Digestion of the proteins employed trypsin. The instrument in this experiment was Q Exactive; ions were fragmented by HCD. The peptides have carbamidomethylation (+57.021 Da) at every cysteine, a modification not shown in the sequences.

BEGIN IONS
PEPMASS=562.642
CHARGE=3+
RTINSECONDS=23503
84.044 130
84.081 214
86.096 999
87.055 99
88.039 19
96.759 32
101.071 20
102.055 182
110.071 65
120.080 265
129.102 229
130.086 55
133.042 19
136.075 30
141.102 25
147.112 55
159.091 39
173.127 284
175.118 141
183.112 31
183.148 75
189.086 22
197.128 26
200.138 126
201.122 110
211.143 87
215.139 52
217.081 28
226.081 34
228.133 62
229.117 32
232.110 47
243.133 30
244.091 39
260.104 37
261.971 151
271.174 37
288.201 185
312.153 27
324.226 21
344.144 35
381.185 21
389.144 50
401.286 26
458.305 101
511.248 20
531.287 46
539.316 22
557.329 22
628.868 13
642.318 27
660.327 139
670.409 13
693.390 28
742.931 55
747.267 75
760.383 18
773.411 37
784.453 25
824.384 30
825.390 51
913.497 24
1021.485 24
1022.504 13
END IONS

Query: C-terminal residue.
That is arginine (R).

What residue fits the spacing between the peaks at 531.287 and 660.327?
The residue matching the gap of 129.040 is glutamate (E), residue mass 129.043.

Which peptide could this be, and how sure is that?
KVDITINEIEQDLR
Confidence: 99%

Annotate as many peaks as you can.
84.044 Imm-E-H2O
84.081 Imm-K-NH3
86.096 Imm-L/I
87.055 Imm-N
88.039 Imm-D
101.071 Imm-Q
102.055 Imm-E
175.118 y1
211.143 b2-NH3
271.174 y2-NH3
288.201 y2
531.287 y4
539.316 b5-H2O
557.329 b5
642.318 y5-H2O
660.327 y5
670.409 b6
773.411 y6
784.453 b7
913.497 b8

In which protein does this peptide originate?
Alpha-actinin (TRIADDRAFT_37811, B3S0V2, Trichoplax adhaerens), residues 45 to 58.

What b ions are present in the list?
b5, b6, b7 and b8.